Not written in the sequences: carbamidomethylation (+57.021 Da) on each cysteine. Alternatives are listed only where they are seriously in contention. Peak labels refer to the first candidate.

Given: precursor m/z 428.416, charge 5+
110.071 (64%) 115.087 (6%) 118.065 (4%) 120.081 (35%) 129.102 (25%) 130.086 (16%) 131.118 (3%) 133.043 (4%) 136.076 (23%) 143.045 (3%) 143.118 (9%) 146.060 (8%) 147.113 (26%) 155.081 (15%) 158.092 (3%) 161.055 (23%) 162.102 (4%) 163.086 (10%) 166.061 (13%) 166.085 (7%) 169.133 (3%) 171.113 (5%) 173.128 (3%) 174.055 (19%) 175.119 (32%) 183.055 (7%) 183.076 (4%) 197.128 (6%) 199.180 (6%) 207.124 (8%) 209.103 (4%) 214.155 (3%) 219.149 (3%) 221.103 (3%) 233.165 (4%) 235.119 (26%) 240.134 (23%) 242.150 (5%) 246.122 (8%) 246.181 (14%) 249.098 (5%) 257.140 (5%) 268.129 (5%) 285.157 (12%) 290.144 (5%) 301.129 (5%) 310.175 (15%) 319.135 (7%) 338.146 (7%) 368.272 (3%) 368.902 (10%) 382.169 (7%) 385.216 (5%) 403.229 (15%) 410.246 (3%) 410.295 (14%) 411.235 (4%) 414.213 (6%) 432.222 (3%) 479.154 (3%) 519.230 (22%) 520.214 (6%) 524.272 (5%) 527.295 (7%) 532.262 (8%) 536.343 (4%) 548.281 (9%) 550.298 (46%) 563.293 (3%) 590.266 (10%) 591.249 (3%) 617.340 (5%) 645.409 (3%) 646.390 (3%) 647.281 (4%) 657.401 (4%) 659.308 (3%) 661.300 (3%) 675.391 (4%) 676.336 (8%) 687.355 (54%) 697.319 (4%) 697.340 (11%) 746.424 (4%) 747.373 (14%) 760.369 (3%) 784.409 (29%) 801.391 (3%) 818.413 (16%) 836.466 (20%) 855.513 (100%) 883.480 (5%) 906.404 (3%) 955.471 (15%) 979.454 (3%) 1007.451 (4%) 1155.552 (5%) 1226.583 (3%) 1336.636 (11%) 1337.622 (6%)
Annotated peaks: 175.119 is y1 | 290.144 is y2 | 403.229 is y3 | 550.298 is y4 | 687.355 is y5 | 784.409 is y6 | 158.092 is y1-NH3 | 385.216 is y3-H2O | 183.076 is b2-NH3 | 382.169 is b4-H2O | 519.230 is b5-H2O | 520.214 is b5-NH3 | 590.266 is b6-H2O | 591.249 is b6-NH3 | 661.300 is b7-H2O | 1336.636 is b12-H2O | 1337.622 is b12-NH3 | 338.146 is int(AEH) | 548.281 is int(YLRD) | 110.071 is Imm-H | 120.081 is Imm-F | 136.076 is Imm-Y
Potential peptides:
1. QAAEHAAQYLRDPHFLDR [90%]
Mods: none
Chemical formula: C94H140N30O28
Monoisotopic mass: 2137.0453 Da
Share of listed intensity explained: 36%
Bonds covered: 6 of 17
Order taken from the database: Q1-D12

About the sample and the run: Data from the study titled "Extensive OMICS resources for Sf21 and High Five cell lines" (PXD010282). Species in the dataset: Spodoptera frugiperda and Trichoplusia ni. Sample conditions: strain: Sf21; material: cells; extract: tryptic peptides, high pH reversed-phase prefractionated; method: MaxQuant Andromeda peak list, HCD FTMS. Protein cleavage by trypsin. Processing: isotope clusters collapsed and converted to charge 1; other peaks left as measured.